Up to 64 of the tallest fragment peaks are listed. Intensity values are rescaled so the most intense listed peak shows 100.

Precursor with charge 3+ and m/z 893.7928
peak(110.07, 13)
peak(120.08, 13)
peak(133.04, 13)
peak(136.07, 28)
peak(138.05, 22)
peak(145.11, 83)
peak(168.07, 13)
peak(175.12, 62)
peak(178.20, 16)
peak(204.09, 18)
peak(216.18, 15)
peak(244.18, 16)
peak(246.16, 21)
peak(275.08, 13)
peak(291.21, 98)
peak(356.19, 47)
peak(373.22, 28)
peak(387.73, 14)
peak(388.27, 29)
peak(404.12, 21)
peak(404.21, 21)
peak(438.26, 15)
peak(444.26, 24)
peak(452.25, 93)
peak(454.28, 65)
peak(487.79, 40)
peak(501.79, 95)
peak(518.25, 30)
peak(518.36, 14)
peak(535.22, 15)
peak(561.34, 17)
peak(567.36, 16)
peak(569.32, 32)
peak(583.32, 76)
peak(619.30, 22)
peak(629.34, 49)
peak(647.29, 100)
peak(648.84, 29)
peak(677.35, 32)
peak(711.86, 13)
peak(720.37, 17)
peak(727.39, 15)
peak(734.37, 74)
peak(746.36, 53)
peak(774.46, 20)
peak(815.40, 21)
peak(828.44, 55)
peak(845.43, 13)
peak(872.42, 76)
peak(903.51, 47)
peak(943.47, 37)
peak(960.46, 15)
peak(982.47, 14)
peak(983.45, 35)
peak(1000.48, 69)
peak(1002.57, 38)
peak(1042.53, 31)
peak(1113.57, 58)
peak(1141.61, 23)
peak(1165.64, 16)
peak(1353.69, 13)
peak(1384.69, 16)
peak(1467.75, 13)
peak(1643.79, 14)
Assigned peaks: 175.12 y1 +R | 373.22 y3 +PT | 444.26 y4 +A | 629.34 y6 +GQ | 815.40 y8 +GE | 872.42 y9 +G | 1000.48 y10 +Q | 1113.57 y11 +I | 774.46 b4 | 387.73 b4 2+ | 903.51 b5 +E | 452.25 b5 2+ | 1002.57 b6 +V | 501.79 b6 2+ | 1165.64 b7 +Y | 583.32 b7 2+ | 648.84 b8 2+ +M | 1353.69 b9 +G | 677.35 b9 2+ | 1467.75 b10 +N | 734.37 b10 2+ | 356.19 y3-NH3 | 982.47 y10-H2O | 983.45 y10-NH3 | 246.16 a1 | 136.07 Imm-Y | 145.11 tag ion
Best candidate: (+144.10)-EEVK(+144.10)EVYMGNVIQGGEGQAPTR, 99%
Formula: C109[13C]6H187N31[15N]2O38S
Calculated monoisotopic mass: 2678.3577 Da
Mass error: -0.4 ppm
Matched intensity: 54%
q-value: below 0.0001
Protein's organism: Mus musculus

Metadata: Sample origin: Mus musculus. Peptides were generated by digestion with trypsin. Source instrument: Q Exactive.